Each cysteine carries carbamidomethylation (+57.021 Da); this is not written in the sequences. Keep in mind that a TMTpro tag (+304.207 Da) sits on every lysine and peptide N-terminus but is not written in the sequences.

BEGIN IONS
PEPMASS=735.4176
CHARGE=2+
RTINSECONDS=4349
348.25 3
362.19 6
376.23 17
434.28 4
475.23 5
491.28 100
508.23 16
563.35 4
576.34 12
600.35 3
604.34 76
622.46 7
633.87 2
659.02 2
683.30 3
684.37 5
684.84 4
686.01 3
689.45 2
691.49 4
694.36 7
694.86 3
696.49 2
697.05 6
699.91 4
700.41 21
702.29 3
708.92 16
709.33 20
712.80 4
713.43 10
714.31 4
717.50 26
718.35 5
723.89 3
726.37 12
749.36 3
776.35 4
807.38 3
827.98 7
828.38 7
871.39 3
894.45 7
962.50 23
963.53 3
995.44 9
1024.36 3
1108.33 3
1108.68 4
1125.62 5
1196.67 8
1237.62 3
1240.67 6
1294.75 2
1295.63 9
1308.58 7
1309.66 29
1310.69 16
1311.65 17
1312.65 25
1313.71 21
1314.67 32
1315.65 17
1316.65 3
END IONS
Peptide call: GLTSLGEYAVR
ID confidence: 99%
PTMs: only the fixed ones; Calculated monoisotopic mass: 1468.8210 Da; Error: -0.3 ppm; Matched intensity: 33%; Backbone bonds with an ion: 9 of 10; Species: Streptomyces formicae; Measured neutral mass: 1468.821 Da; Residues the ladder does not order: G6-E7
What each peak is: {"362.19": "b1", "475.23": "b2", "491.28": "y4-NH3", "508.23": "y4", "576.34": "b3", "694.36": "y6", "726.37": "p-H2O²⁺", "776.35": "b5", "807.38": "y7", "894.45": "y8", "962.50": "b7", "963.53": "b7 isotope", "995.44": "y9", "1125.62": "b8", "1196.67": "b9", "1295.63": "b10"}

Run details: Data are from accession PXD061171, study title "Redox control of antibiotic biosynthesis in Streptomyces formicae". The specimen is from Streptomyces formicae. Conditions of this sample: material: whole-cell biomass; medium: SFM agar; time: 5 days growth. The protease here was trypsin. Fragment spectra were generated by CID and measured on Orbitrap Eclipse. Fragments were measured at unit resolution, so match them within 0.5 m/z.